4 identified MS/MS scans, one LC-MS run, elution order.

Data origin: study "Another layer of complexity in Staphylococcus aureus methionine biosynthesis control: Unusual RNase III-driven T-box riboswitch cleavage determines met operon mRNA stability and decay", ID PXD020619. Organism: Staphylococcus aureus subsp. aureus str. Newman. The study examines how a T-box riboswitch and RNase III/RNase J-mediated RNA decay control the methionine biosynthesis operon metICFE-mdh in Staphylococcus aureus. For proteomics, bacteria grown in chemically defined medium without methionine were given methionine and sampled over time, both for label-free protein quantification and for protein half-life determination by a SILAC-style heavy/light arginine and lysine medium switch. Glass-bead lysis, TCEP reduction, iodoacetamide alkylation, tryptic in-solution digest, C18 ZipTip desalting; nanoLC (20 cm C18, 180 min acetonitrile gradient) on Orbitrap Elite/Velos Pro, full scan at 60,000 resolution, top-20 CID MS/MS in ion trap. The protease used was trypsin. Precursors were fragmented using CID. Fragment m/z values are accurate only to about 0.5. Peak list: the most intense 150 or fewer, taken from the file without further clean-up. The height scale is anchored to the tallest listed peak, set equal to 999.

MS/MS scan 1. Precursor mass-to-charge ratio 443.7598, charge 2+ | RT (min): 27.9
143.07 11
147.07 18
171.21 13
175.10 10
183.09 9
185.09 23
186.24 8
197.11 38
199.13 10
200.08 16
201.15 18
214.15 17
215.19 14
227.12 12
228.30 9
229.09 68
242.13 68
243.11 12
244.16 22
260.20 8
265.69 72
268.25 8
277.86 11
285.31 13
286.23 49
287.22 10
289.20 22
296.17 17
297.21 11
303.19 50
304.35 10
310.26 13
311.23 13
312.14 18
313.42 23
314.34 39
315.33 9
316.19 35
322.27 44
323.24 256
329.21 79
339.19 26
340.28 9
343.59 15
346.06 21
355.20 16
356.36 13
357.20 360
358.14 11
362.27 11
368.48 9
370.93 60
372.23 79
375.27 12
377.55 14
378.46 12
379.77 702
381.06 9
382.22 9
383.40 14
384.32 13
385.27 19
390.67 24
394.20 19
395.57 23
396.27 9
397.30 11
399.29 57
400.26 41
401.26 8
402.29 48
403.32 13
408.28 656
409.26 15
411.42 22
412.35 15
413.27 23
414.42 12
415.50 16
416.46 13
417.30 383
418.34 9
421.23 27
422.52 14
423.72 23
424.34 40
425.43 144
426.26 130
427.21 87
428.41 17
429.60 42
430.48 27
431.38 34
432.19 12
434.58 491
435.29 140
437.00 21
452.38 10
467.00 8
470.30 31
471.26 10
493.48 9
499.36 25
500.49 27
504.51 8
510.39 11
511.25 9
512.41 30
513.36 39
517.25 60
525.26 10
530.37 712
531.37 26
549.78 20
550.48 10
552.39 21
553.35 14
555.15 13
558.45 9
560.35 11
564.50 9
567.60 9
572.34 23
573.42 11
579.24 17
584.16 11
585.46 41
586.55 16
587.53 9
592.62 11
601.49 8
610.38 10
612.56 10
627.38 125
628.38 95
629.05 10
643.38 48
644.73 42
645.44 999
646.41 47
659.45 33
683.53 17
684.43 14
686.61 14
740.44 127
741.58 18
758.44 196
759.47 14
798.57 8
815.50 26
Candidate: AGIDINRK, 0.90
Observed mass: 885.505 Da
Fragment annotation: b3 = 242.13, y2-NH3 = 286.23, y2 = 303.19, y5(2+) = 323.24, a4 = 329.21, b4-H2O = 339.19, b4 = 357.20, b4+i = 358.14, y6(2+) = 379.77, y7(2+) = 408.28, y3 = 417.30, y3+i = 418.34, parent-H2O(2+) = 434.58, b5 = 470.30, b5+i = 471.26, y4-NH3 = 513.36, y4 = 530.37, y4+i = 531.37, y5-H2O = 627.38, y5 = 645.44, y5+i = 646.41, b7 = 740.44, b7+i = 741.58, y6 = 758.44, y6+i = 759.47, y7 = 815.50

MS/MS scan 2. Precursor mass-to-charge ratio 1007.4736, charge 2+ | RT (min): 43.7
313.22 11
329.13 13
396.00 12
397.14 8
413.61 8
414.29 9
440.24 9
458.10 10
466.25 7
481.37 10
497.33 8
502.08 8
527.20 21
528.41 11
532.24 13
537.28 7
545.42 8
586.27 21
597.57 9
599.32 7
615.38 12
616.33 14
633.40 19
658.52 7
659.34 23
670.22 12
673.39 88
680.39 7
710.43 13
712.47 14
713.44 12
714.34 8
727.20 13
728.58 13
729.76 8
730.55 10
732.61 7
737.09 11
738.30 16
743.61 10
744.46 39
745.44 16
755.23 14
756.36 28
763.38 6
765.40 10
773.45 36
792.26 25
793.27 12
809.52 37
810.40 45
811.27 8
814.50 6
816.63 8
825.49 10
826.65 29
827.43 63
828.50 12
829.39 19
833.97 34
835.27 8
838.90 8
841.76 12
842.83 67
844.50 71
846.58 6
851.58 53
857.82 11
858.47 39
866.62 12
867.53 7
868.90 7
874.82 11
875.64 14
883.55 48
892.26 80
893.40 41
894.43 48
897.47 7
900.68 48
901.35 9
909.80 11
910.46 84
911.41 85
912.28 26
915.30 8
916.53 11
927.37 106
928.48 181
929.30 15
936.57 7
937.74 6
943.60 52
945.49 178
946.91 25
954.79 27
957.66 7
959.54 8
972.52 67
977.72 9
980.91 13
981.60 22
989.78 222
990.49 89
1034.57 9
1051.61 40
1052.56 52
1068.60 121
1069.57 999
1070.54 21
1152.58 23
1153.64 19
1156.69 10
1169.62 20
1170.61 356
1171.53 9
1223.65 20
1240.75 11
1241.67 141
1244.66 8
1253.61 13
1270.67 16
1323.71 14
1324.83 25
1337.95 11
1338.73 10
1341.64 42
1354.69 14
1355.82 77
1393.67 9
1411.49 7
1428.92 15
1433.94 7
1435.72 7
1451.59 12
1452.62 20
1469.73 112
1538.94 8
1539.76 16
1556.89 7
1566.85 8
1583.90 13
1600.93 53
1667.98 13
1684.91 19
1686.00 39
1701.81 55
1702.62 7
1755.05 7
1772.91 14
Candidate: NVVTMNNATPNNASQESSK[+8.0142], 0.99
Observed mass: 2012.933 Da
Fragment annotation: b5-H2O = 527.20, y5 = 586.27, b6 = 659.34, y6 = 673.39, y7 = 744.46, b7-NH3 = 756.36, b7 = 773.45, b8-NH3 = 827.43, b8-NH3+i = 828.50, b8 = 844.50, y16(2+) = 851.58, y8 = 858.47, b9-H2O = 927.37, b9-NH3 = 928.48, b9-NH3+i = 929.30, b9 = 945.49, y9 = 972.52, y10-H2O = 1051.61, y10-NH3 = 1052.56, y10 = 1069.57, y10+i = 1070.54, y11-H2O = 1152.58, y11-H2O+i = 1153.64, y11 = 1170.61, y11+i = 1171.53, y12-H2O = 1223.65, y12 = 1241.67, b13 = 1341.64, y13 = 1355.82, y14 = 1469.73, y16 = 1701.81, y16+i = 1702.62

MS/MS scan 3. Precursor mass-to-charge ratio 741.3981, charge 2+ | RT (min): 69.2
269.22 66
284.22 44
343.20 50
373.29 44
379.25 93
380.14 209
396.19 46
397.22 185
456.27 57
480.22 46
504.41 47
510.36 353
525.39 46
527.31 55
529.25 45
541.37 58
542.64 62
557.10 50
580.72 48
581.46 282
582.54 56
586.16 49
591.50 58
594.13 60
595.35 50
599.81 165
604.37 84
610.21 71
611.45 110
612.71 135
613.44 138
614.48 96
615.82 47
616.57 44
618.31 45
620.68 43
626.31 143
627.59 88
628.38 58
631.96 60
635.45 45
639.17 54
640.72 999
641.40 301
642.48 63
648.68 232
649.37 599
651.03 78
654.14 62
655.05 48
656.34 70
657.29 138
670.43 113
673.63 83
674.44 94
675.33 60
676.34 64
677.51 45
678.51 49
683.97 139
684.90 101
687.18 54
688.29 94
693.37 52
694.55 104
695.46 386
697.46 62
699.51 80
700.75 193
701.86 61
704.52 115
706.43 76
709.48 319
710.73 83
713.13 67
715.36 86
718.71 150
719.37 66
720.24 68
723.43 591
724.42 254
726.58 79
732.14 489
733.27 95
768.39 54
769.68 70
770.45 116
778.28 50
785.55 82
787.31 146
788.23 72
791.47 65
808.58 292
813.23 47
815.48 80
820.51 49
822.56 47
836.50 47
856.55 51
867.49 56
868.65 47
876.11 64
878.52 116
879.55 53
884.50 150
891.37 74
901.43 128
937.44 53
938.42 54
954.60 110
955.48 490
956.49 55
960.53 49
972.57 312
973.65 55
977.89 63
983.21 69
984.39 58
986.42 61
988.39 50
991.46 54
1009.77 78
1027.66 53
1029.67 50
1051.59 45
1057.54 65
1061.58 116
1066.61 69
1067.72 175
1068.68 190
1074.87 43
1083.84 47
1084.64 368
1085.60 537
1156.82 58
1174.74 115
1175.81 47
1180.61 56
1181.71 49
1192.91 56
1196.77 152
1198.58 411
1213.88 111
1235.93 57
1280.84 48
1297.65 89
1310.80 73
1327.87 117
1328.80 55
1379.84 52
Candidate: LAVNEM[+15.9949]LNAIQNK[+8.0142], 0.99
Observed mass: 1480.782 Da
Fragment annotation: y2 = 269.22, b3 = 284.22, y3-H2O = 379.25, y3 = 397.22, y4 = 510.36, b5 = 527.31, y5 = 581.46, y5+i = 582.54, y10(2+) = 599.81, y11(2+) = 649.37, b6-H2O = 656.34, b6-NH3 = 657.29, b6 = 674.44, y6 = 695.46, parent-H2O(2+) = 732.14, b7-NH3 = 770.45, b7 = 787.31, b7+i = 788.23, y7-NH3 = 791.47, y7 = 808.58, b8-NH3 = 884.50, b8 = 901.43, b9-H2O = 954.60, y8 = 955.48, y8+i = 956.49, b9 = 972.57, b9+i = 973.65, y9-H2O = 1066.61, b10-NH3 = 1068.68, y9 = 1084.64, b10 = 1085.60, y10-H2O = 1180.61, y10 = 1198.58, y11 = 1297.65

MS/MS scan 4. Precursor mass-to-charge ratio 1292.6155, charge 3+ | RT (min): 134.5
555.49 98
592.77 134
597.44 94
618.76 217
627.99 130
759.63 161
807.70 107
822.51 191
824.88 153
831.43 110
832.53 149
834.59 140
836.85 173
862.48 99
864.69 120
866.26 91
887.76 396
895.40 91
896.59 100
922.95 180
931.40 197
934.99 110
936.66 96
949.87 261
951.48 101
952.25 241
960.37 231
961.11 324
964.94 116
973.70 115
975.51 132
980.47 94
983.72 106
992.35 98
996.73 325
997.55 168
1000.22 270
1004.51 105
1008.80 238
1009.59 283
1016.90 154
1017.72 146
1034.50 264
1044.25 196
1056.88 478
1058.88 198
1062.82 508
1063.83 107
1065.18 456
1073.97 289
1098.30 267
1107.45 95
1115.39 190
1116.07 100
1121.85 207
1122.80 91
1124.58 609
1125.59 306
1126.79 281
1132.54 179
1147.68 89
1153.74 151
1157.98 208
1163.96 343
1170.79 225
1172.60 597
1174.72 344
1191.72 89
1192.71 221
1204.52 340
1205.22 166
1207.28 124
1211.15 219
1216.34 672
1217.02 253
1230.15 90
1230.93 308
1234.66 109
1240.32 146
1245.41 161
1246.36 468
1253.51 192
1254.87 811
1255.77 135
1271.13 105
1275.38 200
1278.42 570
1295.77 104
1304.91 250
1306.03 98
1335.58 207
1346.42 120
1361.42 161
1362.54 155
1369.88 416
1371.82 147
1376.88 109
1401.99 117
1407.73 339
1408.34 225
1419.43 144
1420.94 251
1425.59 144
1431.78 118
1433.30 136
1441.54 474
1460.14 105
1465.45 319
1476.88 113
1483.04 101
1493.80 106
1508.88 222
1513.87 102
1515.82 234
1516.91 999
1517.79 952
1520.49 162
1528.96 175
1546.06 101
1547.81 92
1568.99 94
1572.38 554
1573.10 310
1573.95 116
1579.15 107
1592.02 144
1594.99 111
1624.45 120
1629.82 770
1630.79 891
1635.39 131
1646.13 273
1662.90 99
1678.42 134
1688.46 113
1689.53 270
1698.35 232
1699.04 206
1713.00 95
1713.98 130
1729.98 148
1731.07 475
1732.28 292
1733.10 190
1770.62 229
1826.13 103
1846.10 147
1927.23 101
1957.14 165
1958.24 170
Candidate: TEHNHDSQLEINNEEELLTLFDEEGNEVLYR[+10.0083]K[+8.0142], 0.90
Observed mass: 3874.825 Da
Fragment annotation: y6-H2O = 807.70, y8 = 996.73, y8+i = 997.55, y19(2+) = 1172.60, b10 = 1191.72, y30(3+) = 1216.34, y10 = 1254.87, y10+i = 1255.77, y11 = 1369.88, y23(2+) = 1407.73, b13-NH3 = 1515.82, y12 = 1516.91, y12+i = 1517.79, y14-H2O = 1713.00, y14-NH3 = 1713.98, y14 = 1731.07, y15-H2O = 1826.13, y16 = 1957.14, y16+i = 1958.24